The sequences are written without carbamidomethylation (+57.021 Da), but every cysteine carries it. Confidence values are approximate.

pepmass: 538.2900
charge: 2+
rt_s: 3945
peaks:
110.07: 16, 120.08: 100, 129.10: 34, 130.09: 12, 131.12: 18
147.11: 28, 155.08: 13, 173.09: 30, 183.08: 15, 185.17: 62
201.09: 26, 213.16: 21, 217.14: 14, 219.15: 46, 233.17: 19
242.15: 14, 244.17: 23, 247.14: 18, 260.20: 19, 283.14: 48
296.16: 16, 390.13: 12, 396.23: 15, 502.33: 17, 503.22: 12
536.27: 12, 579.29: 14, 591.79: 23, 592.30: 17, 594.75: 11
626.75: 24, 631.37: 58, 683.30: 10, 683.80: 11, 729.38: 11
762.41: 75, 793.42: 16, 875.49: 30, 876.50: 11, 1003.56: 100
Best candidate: EALMEEILK (very high)
Mods: none; Precursor error: +2.2 ppm; Share of listed intensity explained: 34%; Backbone bonds with an ion: 5 of 8; Neutral mass: 1074.565 Da; Order not shown by the fragments: E1-A2, E5-I7
Ion assignments:
- 129.10: y1-H2O
- 130.09: y1-NH3
- 147.11: y1
- 173.09: a2
- 183.08: b2-H2O
- 201.09: b2
- 260.20: y2
- 296.16: b3-H2O
- 390.13: internal MEE
- 503.22: internal LMEE
- 631.37: y5
- 762.41: y6
- 875.49: y7

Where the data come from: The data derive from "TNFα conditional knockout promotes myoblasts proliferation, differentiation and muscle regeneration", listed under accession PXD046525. Sample from Mus musculus. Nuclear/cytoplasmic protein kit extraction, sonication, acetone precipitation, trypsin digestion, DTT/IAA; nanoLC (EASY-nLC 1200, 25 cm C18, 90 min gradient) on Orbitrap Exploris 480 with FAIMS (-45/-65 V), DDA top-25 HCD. Recorded for this sample: material: primary myoblasts; genotype: floxed control (Tnf flox); time: 2 days differentiation; extract: cytoplasmic protein fraction. The protease used was trypsin. Spectra from Orbitrap Exploris 480, fragmentation method HCD.